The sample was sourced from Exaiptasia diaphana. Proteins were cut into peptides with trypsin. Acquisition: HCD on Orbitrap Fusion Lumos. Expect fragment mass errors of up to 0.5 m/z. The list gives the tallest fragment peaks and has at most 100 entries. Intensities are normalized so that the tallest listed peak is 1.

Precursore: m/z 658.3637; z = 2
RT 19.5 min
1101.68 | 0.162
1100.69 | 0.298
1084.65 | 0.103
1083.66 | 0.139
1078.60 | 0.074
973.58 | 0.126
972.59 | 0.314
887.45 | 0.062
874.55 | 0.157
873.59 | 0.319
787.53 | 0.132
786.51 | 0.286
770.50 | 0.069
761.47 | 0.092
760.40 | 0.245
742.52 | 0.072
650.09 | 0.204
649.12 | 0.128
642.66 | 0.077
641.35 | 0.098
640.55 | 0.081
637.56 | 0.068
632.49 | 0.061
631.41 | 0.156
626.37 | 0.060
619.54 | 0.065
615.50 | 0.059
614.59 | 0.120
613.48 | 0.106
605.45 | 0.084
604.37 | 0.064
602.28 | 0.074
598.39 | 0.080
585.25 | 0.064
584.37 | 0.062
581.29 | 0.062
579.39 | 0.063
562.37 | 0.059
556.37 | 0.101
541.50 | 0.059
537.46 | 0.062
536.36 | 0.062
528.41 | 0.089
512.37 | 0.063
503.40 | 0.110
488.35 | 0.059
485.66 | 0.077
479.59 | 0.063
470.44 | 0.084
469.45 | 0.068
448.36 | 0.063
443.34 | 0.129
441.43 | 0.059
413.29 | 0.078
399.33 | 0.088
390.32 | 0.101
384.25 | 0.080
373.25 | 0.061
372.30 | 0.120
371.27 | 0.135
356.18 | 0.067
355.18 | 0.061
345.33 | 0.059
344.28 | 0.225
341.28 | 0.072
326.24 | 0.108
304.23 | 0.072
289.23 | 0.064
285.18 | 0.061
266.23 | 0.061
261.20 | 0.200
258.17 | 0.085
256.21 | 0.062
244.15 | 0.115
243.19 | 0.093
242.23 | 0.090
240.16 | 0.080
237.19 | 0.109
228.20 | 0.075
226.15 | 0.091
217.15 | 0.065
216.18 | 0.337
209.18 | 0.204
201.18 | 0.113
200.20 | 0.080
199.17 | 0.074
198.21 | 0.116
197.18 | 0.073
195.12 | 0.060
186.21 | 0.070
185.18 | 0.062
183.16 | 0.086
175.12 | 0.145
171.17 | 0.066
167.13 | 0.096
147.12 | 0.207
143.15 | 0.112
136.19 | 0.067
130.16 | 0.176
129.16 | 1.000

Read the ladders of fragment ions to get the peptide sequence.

The precursor's neutral mass is 1314.713 Da, given m/z 658.3637 and charge 2+.

Start at 19.018 (water plus a proton) and follow the y series from the C-terminus:
y1 147.12: +128.10 = K/Q
y2 261.20: +114.08 = N
y3 390.32: +129.12 = E
y4 503.40: +113.08 = L/I
y5 631.41: +128.01 = K/Q
y6 760.40: +128.99 = E
y7 873.59: +113.19 = L/I
y8 972.59: +99.00 = V
y9 1100.69: +128.10 = K/Q
From: last y ion; to: whole peptide (MH+); difference: 215.03 = a gap that may be K/Q + S, or N + T (this step gives no order)

We read the b series from the N-terminus, starting from a proton (1.007):
b2 216.18: +215.17 = a gap that may be K/Q + S, or N + T (this step gives no order)
b3 344.28: +128.10 = K/Q
b4 443.34: +99.06 = V
b5 556.37: +113.03 = L/I

Sequence with mass gaps: <215.17>(K/Q)VLE(K/Q)LEN(K/Q). Each L may be isoleucine.

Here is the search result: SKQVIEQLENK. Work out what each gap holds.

SK weighs 215.127, for the gap of 215.17.
The whole peptide comes to 1314.714 Da, against 1314.713 measured.

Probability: 99%
Peak labels:
ion	m/z
y1-H2O	129.16
y1	147.12
b2-H2O	198.21
b2	216.18
y2-H2O	243.19
y2-NH3	244.15
y2	261.20
b3-H2O	326.24
b3	344.28
y3	390.32
b4	443.34
y4	503.40
a5 or b9(2+)	528.41
b5	556.37
y5	631.41
y5+i	632.49
y6-H2O	742.52
y6	760.40
y6+i	761.47
y7	873.59
y7+i	874.55
y8	972.59
y8+i	973.58
y9-NH3	1083.66
y9-NH3+i	1084.65
y9	1100.69
y9+i	1101.68